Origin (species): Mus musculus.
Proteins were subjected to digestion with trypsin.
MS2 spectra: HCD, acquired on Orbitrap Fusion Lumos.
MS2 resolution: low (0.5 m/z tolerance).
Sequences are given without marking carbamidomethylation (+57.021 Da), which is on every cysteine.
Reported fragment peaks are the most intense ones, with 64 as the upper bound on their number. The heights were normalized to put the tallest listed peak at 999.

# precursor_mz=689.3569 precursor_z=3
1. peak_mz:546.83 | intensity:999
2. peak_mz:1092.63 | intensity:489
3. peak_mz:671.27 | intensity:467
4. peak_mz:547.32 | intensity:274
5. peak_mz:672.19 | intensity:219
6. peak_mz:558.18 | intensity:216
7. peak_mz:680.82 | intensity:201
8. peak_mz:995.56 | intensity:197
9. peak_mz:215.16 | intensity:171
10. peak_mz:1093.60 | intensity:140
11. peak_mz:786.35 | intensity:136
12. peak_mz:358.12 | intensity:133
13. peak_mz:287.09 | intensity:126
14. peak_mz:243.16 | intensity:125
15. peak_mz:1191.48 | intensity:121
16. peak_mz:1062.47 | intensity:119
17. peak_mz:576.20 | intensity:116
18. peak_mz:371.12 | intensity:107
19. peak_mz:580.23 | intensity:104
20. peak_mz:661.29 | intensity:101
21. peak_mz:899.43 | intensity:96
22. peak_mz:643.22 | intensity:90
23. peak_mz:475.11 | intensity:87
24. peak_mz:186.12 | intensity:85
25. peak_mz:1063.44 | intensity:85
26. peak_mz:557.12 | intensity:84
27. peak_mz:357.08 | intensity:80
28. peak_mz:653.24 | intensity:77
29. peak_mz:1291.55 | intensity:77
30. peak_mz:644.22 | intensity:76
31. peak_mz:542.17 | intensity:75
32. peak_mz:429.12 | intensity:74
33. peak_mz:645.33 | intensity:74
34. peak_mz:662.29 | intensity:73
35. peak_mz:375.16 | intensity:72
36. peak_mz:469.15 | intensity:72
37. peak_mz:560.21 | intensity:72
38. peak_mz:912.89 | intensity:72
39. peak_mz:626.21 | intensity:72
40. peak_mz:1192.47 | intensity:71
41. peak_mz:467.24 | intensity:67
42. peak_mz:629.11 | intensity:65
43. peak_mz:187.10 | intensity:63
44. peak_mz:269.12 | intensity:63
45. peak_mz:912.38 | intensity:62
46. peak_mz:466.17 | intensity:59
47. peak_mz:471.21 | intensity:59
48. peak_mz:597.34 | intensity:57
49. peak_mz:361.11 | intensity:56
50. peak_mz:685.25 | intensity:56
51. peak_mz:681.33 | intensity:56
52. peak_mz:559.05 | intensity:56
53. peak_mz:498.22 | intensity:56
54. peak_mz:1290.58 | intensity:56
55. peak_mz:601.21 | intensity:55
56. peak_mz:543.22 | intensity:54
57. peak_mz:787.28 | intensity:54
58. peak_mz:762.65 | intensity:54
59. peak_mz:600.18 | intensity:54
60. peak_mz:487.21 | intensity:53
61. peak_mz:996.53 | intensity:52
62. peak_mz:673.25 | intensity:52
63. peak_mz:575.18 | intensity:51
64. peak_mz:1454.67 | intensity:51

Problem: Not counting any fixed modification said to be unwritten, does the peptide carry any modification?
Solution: No, there is none to report.

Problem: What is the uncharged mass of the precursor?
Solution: Evaluating 3 × (m/z − 1.00728) gives 2065.049 Da.

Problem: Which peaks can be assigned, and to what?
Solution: 371.12 (y3+ +HSK), 186.12 (y3++), 685.25 (y6+ +NSI), 786.35 (y7+ +T), 899.43 (y8+ +I), 1062.47 (y9+ +Y), 1191.48 (y10+ +E), 1290.58 (y11+ +V), 546.83 (y14+++ +LAY), 912.89 (y16++ +DA), 243.16 (b2+ +IE), 358.12 (b3+ +D), 429.12 (b4+ +A), 542.17 (b5+ +L), 466.17 (y4-H2O+), 467.24 (y4-NH3+), 575.18 (b10-H2O++), 215.16 (a2+ or b4++), 787.28 (y7+ iso1), 1063.44 (y9+ iso1), 1192.47 (y10+ iso1)

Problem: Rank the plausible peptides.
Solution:
1. IEDALAYVEYITNSIHSK [very likely, 90%]

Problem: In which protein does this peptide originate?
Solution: DNA polymerase epsilon catalytic subunit A (Pole, Q9WVF7), residues 1879 to 1896.

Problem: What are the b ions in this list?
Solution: b2, b3, b4 and b5.

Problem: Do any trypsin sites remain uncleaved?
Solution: Missed sites: 0.